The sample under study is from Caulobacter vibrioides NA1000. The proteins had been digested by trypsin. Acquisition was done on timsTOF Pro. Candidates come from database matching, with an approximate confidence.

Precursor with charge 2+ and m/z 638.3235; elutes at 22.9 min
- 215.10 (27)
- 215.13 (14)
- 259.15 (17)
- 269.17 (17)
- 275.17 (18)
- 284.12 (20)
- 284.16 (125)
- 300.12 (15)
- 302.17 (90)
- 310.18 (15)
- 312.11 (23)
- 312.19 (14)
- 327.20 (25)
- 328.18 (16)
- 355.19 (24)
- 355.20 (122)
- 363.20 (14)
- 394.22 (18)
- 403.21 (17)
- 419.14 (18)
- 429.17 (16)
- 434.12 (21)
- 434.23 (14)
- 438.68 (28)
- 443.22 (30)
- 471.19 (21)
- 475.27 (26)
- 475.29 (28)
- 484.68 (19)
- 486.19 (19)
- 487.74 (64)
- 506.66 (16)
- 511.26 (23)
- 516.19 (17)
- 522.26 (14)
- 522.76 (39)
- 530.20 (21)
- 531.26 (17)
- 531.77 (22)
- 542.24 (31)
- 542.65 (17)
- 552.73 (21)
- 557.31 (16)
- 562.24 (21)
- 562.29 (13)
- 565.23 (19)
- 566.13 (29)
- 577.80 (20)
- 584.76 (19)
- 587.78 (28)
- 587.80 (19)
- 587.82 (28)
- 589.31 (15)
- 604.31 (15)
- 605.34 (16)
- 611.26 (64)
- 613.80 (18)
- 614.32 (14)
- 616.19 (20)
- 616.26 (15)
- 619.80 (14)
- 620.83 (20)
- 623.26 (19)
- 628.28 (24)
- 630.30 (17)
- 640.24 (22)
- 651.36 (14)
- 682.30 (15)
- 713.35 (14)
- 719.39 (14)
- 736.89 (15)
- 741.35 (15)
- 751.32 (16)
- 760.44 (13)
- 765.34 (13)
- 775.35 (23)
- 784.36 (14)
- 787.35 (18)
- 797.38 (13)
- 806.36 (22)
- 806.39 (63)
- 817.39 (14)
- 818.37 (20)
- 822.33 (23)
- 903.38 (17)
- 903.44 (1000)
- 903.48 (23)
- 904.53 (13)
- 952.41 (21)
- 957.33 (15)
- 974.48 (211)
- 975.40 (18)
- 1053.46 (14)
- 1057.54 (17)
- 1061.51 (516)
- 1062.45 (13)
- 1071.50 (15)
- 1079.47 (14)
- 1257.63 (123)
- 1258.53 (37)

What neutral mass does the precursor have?
Take the m/z, subtract 1.00728, multiply what remains by 2, and you get 1274.632 Da.

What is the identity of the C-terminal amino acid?
Lysine, K.

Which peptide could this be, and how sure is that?
1. TLSAPSDESLAGK 0.99

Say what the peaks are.
275.17 is y3, 284.16 is b3-H2O, 302.17 is b3, 355.20 is b4-H2O, 419.14 is int SDES, 443.22 is y9-H2O^2+, 475.29 is y5, 487.74 is y10^2+, 522.26 is y11-H2O^2+, 531.26 is y11^2+, 531.77 is y11^2+ M+1, 587.80 is y12^2+, 806.39 is y8, 903.44 is y9, 974.48 is y10, 1061.51 is y11

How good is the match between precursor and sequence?
Using the theoretical m/z of 638.3250, one obtains an error of -2.3 ppm.

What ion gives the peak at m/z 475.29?
The annotation at m/z 475.29 is y5, which stands for the last 5 residues (SLAGK), charge 1+.